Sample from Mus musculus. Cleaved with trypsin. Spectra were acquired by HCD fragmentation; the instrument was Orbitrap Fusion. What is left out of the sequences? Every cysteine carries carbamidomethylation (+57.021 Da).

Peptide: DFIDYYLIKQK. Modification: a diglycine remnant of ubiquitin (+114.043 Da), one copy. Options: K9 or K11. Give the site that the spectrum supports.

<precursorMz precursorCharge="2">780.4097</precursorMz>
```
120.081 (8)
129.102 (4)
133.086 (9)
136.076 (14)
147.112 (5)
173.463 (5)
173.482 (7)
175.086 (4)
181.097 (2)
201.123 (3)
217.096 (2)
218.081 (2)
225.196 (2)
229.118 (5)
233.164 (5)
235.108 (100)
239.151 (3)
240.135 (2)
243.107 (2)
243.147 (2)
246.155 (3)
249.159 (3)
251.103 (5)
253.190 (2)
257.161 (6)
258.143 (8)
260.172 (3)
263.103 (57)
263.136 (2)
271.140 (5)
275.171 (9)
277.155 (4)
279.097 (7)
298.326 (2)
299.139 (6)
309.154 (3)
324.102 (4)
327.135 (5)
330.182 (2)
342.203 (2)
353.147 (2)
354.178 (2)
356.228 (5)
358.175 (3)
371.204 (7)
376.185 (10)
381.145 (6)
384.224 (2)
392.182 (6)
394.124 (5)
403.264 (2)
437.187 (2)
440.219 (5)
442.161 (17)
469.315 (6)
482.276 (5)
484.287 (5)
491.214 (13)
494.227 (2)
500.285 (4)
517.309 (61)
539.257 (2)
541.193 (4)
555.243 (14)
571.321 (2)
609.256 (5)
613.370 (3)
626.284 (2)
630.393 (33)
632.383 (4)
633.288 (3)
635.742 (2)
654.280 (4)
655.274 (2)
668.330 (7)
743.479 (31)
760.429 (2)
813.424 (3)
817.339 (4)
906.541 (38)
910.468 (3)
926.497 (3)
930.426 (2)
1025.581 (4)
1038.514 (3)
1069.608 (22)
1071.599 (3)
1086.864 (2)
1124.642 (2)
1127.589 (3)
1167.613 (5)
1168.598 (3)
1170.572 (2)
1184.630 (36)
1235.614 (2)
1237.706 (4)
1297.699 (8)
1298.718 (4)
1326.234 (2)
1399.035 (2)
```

The modification is on K9: DFIDYYLIK[+114.0429]QK. y1 at 147.112 and y2 at 275.171: consistent with K9, not with K11.

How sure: 0.99
Peak labels:
y1 147.11
y2 275.17
y3 517.31
y4 630.39
y5 743.48
y6 906.54
y7 1069.61
y8 1184.63
b2 263.10
b3 376.19
b4 491.21
b5 654.28
b6 817.34
b7 930.43
y1-H2O 129.10
y2-H2O 257.16
y2-NH3 258.14
y3-NH3 500.29
y4-NH3 613.37
y8-NH3 1167.61
b3-H2O 358.18
a2 235.11
a5 626.28
int ID-CO 201.12
int ID 229.12
int YL-CO 249.16
int DY-CO 251.10
int YL 277.16
int DY 279.10
int YY-CO 299.14
int YY 327.14
int IK[+114.0429] 356.23
int K[+114.0429]Q 371.20
int IDY 392.18
int YYL 440.22
int DYY 442.16
int LIK[+114.0429] 469.32
int IK[+114.0429]Q 484.29
int IDYY 555.24
immonium F 120.08
immonium Y 136.08